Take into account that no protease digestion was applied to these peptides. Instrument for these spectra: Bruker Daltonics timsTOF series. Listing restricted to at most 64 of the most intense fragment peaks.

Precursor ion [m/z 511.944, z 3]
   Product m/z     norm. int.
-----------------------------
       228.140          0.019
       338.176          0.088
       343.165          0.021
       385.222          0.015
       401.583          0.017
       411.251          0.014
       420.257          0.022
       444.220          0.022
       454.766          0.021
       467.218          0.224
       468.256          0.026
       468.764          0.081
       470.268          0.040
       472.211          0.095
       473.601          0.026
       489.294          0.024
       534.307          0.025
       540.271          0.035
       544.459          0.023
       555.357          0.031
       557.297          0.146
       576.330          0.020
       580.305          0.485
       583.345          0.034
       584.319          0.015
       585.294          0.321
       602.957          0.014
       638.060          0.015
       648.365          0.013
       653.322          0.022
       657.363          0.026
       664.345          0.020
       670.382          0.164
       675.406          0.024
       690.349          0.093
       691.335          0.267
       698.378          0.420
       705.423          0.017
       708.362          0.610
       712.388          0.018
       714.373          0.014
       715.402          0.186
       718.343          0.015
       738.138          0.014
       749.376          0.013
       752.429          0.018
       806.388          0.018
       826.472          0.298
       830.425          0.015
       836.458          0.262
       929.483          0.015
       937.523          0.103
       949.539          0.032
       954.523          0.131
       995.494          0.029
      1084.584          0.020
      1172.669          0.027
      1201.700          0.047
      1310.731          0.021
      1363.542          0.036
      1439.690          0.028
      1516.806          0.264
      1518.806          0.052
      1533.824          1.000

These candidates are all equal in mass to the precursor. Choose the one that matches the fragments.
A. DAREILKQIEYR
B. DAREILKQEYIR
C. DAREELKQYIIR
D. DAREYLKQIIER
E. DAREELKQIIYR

A. Matching the b and y ions to the spectrum gives 13 for A, 10 for B, 2 for C, 2 for D and 3 for E.

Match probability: 0.99
Fragment assignments: y2 = 338.18, y3 = 467.22, y4 = 580.31, y5 = 708.36, y6 = 836.46, y7 = 949.54, y11³⁺ = 473.60, b3 = 343.17, b4 = 472.21, b5 = 585.29, b6 = 698.38, b7 = 826.47, b8 = 954.52, b9²⁺ = 534.31, y5-H2O = 690.35, y5-NH3 = 691.34, b8-H2O²⁺ = 468.76, a4 = 444.22, a5 = 557.30, a6 = 670.38, prec = 1533.82, internal AR = 228.14, internal AREI = 470.27